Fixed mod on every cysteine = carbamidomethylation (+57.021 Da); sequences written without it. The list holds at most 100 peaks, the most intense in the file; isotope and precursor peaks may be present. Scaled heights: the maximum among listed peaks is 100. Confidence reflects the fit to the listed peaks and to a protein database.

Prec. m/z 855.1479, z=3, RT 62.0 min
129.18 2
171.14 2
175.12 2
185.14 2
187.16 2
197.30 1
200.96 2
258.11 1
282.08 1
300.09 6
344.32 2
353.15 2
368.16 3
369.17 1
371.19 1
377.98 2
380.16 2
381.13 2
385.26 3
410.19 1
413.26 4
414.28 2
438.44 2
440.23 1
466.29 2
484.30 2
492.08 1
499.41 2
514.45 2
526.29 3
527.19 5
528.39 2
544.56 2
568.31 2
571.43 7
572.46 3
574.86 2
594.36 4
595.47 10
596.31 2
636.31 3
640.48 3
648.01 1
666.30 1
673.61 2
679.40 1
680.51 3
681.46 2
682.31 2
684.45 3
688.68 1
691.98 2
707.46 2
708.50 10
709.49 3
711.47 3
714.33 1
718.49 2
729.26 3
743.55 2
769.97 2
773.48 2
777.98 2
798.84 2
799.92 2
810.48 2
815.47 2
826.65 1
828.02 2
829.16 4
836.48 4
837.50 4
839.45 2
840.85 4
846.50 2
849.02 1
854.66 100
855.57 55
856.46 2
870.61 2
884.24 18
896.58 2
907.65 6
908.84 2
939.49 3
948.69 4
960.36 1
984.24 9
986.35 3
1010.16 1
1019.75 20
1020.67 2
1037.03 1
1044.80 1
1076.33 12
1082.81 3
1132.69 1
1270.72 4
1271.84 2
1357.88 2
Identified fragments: b2 = 171.14, y1 = 175.12, b3-H2O = 282.08, b3 = 300.09, b4 = 413.26, b5 = 526.29, y5 = 527.19, y6 = 640.48, y13^2 = 679.40, y7 = 711.47, y14^2 = 743.55, y8 = 810.48, y16-H2O^2 = 826.65, b16^2 = 829.16, y17^2 = 884.24, y9 = 907.65, y9 iso1 = 908.84, y18^2 = 948.69, y19^2 = 984.24, b20-H2O^2 = 1010.16, y20^2 = 1019.75, y10 = 1044.80, y21^2 = 1076.33, y22^2 = 1132.69, y12 = 1270.72, y12 iso1 = 1271.84, y13 = 1357.88
Leading candidate: LGEILAAEPAIKSPEHPVALPSPAR
Reliability: confident, 99%
Modifications: none; Chemical formula: C116H191N31O34; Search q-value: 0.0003; Precursor neutral mass: 2562.422 Da; Residues the ladder does not order: L1-G2, P9-I11, P14-E15, P21-A24

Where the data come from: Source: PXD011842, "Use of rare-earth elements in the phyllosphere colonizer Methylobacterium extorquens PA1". Sample: Methylorubrum extorquens PA1. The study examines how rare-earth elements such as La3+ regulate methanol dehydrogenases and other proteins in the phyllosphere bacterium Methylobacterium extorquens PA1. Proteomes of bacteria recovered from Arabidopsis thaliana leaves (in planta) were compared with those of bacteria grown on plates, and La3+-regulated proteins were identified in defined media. The sample: strain: PA1; material: bacterial cells. Digestion protease: trypsin. Spectra from Orbitrap Fusion, fragmentation method HCD. Low-resolution MS/MS; allow 0.5 m/z on fragment masses.